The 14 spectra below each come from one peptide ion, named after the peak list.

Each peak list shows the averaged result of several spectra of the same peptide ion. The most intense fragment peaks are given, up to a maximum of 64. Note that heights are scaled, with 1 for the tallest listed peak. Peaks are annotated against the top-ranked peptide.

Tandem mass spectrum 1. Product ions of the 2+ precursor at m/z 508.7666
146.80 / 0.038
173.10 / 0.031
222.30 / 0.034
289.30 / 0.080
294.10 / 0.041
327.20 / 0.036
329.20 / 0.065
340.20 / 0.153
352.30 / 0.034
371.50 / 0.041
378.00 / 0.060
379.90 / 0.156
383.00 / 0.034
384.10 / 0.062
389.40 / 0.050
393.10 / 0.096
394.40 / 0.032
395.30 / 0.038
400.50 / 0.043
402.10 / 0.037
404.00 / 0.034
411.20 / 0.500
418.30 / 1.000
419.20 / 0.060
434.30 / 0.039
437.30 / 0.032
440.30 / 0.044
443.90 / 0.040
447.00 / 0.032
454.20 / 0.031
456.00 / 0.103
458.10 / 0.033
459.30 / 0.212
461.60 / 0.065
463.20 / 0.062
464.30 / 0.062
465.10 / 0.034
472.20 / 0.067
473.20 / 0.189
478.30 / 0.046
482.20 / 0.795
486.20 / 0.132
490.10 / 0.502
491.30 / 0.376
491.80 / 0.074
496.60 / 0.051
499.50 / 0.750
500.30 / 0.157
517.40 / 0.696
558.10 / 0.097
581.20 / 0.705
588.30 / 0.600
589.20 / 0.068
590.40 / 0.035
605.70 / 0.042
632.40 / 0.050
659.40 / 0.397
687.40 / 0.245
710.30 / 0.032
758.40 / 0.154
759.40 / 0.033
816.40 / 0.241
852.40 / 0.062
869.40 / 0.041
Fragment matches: 289.30 is y3, 340.20 is b3-H2O, 379.90 is y8^2, 411.20 is b4-H2O, 418.30 is y4, 419.20 is y4 isotope, 482.20 is b5-H2O, 499.50 is precursor-H2O^2, 517.40 is y5, 588.30 is y6, 589.20 is y6 isotope, 659.40 is y7, 710.30 is b7-H2O, 758.40 is y8, 759.40 is y8 isotope, 852.40 is b9-H2O
Interpretation: EEVAAVEAAK (0.99)

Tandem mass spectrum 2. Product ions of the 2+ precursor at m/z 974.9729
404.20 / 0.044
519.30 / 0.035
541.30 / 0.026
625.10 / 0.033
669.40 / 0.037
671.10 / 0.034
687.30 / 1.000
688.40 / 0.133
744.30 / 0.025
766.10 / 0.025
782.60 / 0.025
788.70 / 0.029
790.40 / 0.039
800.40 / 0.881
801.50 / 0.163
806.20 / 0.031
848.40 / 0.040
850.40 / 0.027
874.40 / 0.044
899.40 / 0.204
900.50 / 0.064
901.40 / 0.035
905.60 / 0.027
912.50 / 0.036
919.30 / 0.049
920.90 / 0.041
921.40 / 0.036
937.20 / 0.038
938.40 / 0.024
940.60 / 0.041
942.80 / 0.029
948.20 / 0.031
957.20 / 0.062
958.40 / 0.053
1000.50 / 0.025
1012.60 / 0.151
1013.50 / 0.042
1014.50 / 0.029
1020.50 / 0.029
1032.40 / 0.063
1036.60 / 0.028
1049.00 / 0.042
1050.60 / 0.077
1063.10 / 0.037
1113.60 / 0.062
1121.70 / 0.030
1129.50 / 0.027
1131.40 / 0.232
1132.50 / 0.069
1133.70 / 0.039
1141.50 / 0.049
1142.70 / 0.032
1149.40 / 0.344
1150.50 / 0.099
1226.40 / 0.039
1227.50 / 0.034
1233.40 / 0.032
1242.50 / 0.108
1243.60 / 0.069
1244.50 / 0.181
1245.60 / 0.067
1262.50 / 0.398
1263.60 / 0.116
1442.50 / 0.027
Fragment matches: 404.20 is y4, 519.30 is y5, 687.30 is y7, 688.40 is y7 isotope, 790.40 is b7-H2O, 800.40 is y8, 801.50 is y8 isotope, 899.40 is y9, 900.50 is y9 isotope, 919.30 is b8-H2O, 937.20 is b8, 1012.60 is y10, 1013.50 is y10 isotope, 1032.40 is b9-H2O, 1131.40 is b10-H2O, 1132.50 is b10-H2O isotope, 1141.50 is y11, 1142.70 is y11 isotope, 1149.40 is b10, 1150.50 is b10 isotope, 1242.50 is y12, 1243.60 is y12 isotope, 1244.50 is b11-H2O, 1245.60 is b11-H2O isotope, 1262.50 is b11, 1263.60 is b11 isotope
Interpretation: EDFDSITELVLPADAGEK (0.99)

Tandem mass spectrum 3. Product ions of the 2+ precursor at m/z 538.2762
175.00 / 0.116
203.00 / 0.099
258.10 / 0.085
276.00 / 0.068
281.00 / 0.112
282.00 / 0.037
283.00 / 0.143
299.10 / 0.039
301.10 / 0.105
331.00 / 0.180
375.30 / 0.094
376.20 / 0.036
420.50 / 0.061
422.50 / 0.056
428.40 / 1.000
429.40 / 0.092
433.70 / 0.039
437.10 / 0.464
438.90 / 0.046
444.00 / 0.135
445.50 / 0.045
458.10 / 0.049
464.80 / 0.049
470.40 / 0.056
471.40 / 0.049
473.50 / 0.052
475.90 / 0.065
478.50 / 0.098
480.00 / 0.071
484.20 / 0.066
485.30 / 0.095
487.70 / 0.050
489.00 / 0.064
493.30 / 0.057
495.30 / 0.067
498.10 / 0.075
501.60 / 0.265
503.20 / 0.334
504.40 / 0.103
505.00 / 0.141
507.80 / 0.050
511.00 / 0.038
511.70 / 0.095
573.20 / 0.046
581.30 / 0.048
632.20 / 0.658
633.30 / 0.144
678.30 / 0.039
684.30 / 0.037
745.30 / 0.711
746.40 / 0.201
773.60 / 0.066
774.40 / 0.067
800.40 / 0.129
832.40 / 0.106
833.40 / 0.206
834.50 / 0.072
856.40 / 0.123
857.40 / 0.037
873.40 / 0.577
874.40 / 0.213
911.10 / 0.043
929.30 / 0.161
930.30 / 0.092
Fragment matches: 175.00 is a2, 203.00 is b2, 258.10 is y2-H2O, 276.00 is y2, 331.00 is b3, 437.10 is y7^2, 444.00 is b4, 503.20 is y4, 504.40 is y4 isotope, 573.20 is b5, 632.20 is y5, 633.30 is y5 isotope, 684.30 is b6-NH3, 745.30 is y6, 746.40 is y6 isotope, 800.40 is b7, 856.40 is y7-NH3, 857.40 is y7-NH3 isotope, 873.40 is y7, 874.40 is y7 isotope, 929.30 is b8, 930.30 is b8 isotope
Interpretation: AMQIEQVEK (0.99)

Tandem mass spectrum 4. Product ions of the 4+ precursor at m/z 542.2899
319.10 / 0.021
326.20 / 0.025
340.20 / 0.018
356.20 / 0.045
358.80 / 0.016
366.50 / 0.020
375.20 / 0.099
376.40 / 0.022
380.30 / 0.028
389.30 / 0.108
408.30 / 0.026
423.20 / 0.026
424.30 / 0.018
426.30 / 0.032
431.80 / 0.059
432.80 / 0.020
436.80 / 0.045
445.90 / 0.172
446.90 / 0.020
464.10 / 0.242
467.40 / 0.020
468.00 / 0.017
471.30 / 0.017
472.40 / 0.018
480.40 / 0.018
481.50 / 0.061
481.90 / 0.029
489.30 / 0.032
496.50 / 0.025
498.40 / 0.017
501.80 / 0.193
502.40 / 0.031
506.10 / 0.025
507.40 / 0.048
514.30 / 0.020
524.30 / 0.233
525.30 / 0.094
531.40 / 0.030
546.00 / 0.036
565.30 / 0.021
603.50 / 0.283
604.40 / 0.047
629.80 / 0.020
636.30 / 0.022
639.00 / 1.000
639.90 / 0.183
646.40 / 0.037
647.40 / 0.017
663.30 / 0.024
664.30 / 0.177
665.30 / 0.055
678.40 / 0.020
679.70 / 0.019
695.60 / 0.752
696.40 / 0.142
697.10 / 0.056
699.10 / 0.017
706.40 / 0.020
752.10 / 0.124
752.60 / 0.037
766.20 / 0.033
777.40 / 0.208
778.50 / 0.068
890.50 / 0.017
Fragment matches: 389.30 is b8^2, 445.90 is b9^2, 464.10 is b5 or y12^3, 501.80 is y13^3, 565.30 is b6, 603.50 is y10^2, 639.00 is y11^2, 664.30 is b7, 665.30 is b7 isotope, 695.60 is y12^2, 752.10 is y13^2, 777.40 is b8, 778.50 is b8 isotope
Interpretation: AGVHVTVLLADVHAFLDNM[Oxidation]K (0.99)

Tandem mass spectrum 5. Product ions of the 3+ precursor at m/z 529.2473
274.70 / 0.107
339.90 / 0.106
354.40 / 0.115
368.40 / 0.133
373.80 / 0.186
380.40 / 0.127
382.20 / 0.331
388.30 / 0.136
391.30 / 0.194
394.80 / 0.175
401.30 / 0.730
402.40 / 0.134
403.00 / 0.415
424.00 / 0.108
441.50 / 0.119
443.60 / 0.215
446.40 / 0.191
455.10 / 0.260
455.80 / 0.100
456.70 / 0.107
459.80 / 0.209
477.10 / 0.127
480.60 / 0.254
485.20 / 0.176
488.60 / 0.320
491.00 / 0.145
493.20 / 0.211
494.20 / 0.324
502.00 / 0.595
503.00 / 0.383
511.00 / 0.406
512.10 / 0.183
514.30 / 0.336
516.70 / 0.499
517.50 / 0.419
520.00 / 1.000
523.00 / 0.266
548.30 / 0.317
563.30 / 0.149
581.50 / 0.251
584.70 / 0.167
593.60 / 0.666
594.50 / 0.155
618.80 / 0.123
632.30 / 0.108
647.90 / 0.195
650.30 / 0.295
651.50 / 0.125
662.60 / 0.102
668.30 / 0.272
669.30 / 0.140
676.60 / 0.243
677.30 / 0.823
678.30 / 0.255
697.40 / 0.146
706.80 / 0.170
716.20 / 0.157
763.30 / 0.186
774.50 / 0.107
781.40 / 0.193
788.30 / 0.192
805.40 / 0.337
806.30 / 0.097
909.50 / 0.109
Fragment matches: 274.70 is y4^2, 382.20 is b7-H2O^2, 391.30 is b7^2, 401.30 is y3, 402.40 is y3 isotope, 403.00 is y6^2, 459.80 is y7^2, 520.00 is b9^2, 548.30 is y4, 563.30 is b5-H2O, 593.60 is b10^2, 650.30 is b6-H2O, 668.30 is b6, 669.30 is b6 isotope, 677.30 is y5, 678.30 is y5 isotope, 781.40 is b7, 805.40 is y6, 806.30 is y6 isotope, 909.50 is b8
Interpretation: DHQSISLQEM[Oxidation]PER (0.99)

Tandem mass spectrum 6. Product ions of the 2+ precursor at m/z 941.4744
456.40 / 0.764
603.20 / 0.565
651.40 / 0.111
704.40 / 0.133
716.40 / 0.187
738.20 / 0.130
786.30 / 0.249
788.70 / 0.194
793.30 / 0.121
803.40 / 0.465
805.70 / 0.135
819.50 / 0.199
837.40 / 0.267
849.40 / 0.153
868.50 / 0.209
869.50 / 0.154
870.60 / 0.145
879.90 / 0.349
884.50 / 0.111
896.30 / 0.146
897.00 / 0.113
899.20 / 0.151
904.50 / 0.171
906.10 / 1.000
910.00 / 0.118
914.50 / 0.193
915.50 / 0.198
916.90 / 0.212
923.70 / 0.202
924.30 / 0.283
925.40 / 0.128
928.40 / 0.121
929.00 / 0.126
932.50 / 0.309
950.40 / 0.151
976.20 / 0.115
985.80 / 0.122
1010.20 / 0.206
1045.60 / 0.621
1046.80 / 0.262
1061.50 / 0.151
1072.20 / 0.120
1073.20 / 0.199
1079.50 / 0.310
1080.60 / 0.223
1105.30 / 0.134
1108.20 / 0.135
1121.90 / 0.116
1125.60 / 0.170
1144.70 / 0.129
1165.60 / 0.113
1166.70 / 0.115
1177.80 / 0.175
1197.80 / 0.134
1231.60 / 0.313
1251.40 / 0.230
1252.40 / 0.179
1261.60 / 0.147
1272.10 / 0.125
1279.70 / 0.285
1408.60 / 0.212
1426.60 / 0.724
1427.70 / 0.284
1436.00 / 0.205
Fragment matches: 456.40 is y4, 603.20 is y5, 651.40 is b6, 716.40 is y6, 738.20 is b7, 803.40 is y7, 837.40 is b8, 914.50 is y8-H2O, 915.50 is y8-NH3, 950.40 is b9, 1045.60 is y9, 1061.50 is b10-H2O, 1079.50 is b10, 1080.60 is b10 isotope, 1144.70 is y10, 1166.70 is b11, 1231.60 is y11, 1261.60 is b12-H2O, 1279.70 is b12, 1408.60 is b13-H2O, 1426.60 is b13, 1427.70 is b13 isotope
Interpretation: DPSFGFSVIESLM[Oxidation]PIAR (0.99)

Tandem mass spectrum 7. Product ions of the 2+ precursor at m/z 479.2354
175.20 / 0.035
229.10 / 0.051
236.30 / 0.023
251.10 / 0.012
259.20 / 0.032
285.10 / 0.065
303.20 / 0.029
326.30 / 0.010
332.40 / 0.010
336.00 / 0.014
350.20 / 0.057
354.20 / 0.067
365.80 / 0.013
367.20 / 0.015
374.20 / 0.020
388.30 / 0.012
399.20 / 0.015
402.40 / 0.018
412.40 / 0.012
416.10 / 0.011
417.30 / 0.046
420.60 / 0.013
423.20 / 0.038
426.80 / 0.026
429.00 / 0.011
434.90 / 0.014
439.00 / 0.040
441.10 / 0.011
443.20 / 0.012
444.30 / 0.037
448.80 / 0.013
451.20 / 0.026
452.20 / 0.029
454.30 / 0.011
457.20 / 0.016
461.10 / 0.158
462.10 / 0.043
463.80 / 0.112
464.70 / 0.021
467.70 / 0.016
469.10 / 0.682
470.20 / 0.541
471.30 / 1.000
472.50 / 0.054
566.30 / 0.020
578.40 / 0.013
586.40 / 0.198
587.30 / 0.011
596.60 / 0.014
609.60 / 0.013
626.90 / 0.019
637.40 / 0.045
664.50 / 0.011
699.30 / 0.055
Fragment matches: 175.20 is y1, 236.30 is y4^2, 259.20 is b2, 303.20 is y2, 350.20 is y6^2, 354.20 is b3-H2O, 471.30 is y4, 566.30 is b5-H2O, 586.40 is y5, 587.30 is y5 isotope, 637.40 is b6-H2O
Interpretation: EELDPAQR (0.99)

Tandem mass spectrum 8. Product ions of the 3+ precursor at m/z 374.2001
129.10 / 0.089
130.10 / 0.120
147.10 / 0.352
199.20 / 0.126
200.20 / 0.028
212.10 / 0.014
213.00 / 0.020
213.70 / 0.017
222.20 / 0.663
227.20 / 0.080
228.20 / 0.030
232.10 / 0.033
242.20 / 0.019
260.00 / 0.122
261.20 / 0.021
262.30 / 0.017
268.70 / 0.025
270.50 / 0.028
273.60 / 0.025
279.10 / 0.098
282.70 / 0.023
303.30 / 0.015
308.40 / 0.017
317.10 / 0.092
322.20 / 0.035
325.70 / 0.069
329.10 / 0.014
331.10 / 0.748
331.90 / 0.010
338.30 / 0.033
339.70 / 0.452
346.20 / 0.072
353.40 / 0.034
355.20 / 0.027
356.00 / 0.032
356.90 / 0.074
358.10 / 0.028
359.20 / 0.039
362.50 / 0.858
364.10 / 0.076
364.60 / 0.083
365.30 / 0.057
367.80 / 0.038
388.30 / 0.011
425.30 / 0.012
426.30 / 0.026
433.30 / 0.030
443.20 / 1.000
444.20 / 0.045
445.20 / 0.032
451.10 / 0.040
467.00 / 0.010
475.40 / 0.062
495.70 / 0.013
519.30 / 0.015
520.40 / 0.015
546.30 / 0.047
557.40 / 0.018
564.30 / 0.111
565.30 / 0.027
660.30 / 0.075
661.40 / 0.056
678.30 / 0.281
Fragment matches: 222.20 is y4^2, 232.10 is y2, 279.10 is y5^2, 282.70 is b5^2, 339.70 is b6^2, 346.20 is y3, 443.20 is y4, 444.20 is y4 isotope, 451.10 is b4, 564.30 is b5, 565.30 is b5 isotope, 678.30 is b6
Interpretation: EHLALNPNGR (0.99)

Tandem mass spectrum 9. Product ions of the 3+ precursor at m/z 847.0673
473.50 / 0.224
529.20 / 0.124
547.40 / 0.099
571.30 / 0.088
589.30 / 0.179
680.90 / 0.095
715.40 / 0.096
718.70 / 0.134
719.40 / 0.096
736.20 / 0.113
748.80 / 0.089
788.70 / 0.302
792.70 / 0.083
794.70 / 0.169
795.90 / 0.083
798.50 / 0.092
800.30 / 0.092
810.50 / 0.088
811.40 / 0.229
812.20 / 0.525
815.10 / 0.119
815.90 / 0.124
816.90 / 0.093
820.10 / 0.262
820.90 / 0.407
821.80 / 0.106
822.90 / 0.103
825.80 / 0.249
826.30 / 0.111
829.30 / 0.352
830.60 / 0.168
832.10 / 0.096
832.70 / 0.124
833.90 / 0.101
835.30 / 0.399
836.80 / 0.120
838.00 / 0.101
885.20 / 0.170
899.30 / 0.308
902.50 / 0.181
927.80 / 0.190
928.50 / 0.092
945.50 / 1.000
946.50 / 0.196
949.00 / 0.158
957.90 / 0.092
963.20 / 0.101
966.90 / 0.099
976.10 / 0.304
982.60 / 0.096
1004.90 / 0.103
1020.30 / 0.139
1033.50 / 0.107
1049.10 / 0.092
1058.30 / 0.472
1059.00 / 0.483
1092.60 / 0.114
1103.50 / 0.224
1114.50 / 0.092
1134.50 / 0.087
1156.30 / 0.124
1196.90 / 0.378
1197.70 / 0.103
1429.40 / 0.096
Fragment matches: 473.50 is y9^2, 571.30 is b6-H2O, 589.30 is b6, 680.90 is b13^2, 719.40 is y7, 736.20 is b7, 788.70 is b15-H2O^2, 792.70 is y15^2, 820.90 is y16^2, 899.30 is b8, 902.50 is y17^2, 928.50 is y9-NH3 or a9, 945.50 is y9, 946.50 is y9 isotope, 976.10 is y18^2, 1004.90 is b19^2, 1092.60 is y10, 1103.50 is b10, 1196.90 is b23^2
Interpretation: ATDDSVFYGFDAASFPETSTLAVK (0.90)

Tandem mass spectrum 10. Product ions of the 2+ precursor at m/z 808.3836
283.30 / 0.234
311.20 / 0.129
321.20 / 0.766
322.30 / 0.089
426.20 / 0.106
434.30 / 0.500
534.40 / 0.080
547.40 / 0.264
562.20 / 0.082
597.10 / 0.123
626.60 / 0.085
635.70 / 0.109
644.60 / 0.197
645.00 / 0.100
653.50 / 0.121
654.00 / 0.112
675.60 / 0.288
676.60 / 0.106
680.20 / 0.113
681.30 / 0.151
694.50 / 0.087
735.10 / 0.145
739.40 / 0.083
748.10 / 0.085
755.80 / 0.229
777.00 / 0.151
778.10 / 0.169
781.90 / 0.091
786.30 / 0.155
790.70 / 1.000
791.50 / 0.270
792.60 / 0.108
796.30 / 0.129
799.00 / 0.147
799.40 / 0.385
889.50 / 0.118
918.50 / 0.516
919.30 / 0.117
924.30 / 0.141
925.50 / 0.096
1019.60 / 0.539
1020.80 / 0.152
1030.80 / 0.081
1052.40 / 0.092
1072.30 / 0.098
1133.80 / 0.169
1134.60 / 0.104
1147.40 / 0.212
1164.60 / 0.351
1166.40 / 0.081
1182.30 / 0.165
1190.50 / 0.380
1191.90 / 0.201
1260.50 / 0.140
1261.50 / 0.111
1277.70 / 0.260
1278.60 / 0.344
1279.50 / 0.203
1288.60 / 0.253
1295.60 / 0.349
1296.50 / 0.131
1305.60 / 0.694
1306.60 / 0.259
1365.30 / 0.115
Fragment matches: 311.20 is b2, 321.20 is y3, 426.20 is b3, 434.30 is y4, 547.40 is y5, 653.50 is y12^2, 680.20 is b6-H2O, 681.30 is b6-NH3, 735.10 is y13^2, 799.40 is precursor-H2O^2, 918.50 is y8, 924.30 is b8-NH3, 1019.60 is y9, 1052.40 is b9-NH3, 1164.60 is b10-H2O, 1190.50 is y11, 1277.70 is b11-H2O, 1278.60 is b11-NH3, 1279.50 is b11-NH3 isotope, 1288.60 is y12-NH3, 1295.60 is b11, 1296.50 is b11 isotope, 1305.60 is y12, 1306.60 is y12 isotope
Interpretation: FYDGNTNEQIISSK (0.99)

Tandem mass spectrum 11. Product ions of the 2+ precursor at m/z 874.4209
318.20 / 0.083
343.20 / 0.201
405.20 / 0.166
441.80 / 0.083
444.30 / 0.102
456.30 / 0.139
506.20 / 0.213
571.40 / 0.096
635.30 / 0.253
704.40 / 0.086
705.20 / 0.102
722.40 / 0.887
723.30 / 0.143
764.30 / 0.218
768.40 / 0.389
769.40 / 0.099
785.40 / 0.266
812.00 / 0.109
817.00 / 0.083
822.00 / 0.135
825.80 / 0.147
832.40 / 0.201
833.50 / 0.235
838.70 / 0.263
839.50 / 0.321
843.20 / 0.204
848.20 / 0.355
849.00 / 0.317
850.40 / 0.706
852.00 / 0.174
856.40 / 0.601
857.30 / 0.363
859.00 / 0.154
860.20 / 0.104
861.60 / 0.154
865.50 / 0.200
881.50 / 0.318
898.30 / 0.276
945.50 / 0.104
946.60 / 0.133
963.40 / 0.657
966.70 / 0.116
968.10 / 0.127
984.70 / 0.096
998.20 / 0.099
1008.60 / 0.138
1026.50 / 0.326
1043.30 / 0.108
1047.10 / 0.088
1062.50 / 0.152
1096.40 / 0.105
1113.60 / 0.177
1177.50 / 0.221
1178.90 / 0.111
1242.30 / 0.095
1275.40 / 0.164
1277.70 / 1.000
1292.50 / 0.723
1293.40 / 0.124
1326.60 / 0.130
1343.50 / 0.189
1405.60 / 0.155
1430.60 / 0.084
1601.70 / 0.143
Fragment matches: 318.20 is y3, 343.20 is b3, 405.20 is y4, 456.30 is b4, 506.20 is y5, 571.40 is b5, 635.30 is y6, 704.40 is y7-H2O, 705.20 is y7-NH3, 722.40 is y7, 723.30 is y7 isotope, 768.40 is b7-NH3, 769.40 is b7-NH3 isotope, 785.40 is b7, 817.00 is y15^2, 832.40 is y8-H2O, 850.40 is y8, 865.50 is precursor-H2O^2, 898.30 is b8, 945.50 is y9-H2O, 963.40 is y9, 1026.50 is b9, 1062.50 is y10, 1113.60 is b10, 1177.50 is y11, 1292.50 is y12, 1293.40 is y12 isotope, 1326.60 is b12-NH3, 1343.50 is b12, 1405.60 is y13, 1430.60 is b13, 1601.70 is b15
Interpretation: DNLIDDVLQSETSGNK (0.99)

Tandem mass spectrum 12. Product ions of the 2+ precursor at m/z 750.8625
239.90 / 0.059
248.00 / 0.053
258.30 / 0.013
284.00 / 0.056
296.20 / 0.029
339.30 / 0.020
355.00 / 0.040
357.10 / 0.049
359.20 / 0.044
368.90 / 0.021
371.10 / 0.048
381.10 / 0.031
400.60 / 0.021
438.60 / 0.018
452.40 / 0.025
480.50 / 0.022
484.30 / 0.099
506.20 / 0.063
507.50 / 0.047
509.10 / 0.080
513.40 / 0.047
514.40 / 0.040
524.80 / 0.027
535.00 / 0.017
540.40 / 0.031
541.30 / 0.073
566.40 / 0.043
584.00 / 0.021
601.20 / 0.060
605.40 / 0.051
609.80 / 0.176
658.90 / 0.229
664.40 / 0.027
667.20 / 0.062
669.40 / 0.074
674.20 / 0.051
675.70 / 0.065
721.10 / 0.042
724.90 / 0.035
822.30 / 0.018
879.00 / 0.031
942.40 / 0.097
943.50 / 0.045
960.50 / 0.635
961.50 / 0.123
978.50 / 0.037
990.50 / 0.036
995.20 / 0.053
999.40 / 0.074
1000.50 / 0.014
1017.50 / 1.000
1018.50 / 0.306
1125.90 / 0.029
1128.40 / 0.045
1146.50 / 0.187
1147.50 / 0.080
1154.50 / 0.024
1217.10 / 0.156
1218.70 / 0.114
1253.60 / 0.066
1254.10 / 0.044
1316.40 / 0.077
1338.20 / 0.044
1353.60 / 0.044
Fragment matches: 359.20 is y3-H2O, 484.30 is b5, 506.20 is y4, 509.10 is y9^2, 513.40 is a6, 541.30 is b6, 658.90 is y12^2, 942.40 is y8-H2O, 960.50 is y8, 961.50 is y8 isotope, 978.50 is b10-NH3, 999.40 is y9-H2O, 1017.50 is y9, 1018.50 is y9 isotope, 1128.40 is y10-H2O, 1146.50 is y10, 1147.50 is y10 isotope, 1253.60 is b12
Interpretation: AIVAEGPNNEEETK (0.99)

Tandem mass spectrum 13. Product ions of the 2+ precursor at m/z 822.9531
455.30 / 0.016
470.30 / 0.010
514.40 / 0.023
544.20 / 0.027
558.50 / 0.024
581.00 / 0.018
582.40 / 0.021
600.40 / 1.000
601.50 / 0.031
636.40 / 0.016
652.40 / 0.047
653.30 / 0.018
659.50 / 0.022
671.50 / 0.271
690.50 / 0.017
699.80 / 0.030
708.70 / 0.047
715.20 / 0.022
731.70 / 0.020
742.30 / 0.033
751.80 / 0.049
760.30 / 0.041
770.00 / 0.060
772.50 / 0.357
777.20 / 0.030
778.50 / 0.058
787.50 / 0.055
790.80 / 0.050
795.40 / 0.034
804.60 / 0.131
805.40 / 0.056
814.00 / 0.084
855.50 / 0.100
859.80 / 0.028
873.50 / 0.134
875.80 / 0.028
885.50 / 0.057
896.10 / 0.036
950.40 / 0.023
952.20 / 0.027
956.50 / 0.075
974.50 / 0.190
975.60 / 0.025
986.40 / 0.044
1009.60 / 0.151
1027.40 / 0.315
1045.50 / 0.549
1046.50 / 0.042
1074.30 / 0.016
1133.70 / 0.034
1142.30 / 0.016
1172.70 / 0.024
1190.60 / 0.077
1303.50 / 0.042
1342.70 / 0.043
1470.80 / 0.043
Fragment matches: 455.30 is b4, 582.40 is y5-H2O, 600.40 is y5, 601.50 is y5 isotope, 652.40 is y12^2, 671.50 is y6, 742.30 is b7-H2O, 760.30 is b7, 772.50 is y7, 814.00 is precursor-H2O^2, 855.50 is b8-H2O, 873.50 is b8, 885.50 is y8, 956.50 is b9-H2O, 974.50 is b9, 975.60 is b9 isotope, 1027.40 is b10-H2O, 1045.50 is b10, 1046.50 is b10 isotope, 1133.70 is y10, 1172.70 is y11-H2O, 1190.60 is y11, 1342.70 is b13, 1470.80 is b14
Interpretation: DIILGM[Oxidation]TITAPSLQR (0.99)

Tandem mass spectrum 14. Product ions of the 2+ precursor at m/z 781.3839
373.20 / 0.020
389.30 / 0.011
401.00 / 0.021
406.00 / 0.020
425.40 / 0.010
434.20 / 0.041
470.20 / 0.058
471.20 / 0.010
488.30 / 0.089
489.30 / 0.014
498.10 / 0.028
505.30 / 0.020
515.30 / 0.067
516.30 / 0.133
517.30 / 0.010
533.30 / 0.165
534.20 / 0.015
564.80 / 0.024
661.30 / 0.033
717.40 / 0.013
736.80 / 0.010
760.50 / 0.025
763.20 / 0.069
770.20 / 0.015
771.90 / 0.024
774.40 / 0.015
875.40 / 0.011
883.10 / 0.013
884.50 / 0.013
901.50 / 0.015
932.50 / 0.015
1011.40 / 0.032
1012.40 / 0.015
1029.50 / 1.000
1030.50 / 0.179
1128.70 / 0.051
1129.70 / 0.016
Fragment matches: 434.20 is b4, 505.30 is a5, 516.30 is y4-NH3 or b5-NH3, 533.30 is y4 or b5, 564.80 is y10^2, 661.30 is y5, 774.40 is y6, 901.50 is b9, 1029.50 is y9 or b10, 1128.70 is y10, 1129.70 is y10 isotope
Interpretation: DGNFVPGTIQEQTR (0.99)

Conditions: The sample comes from Schizosaccharomyces pombe. MS2 fragmentation method: CID. Fragment m/z values are accurate only to about 0.5.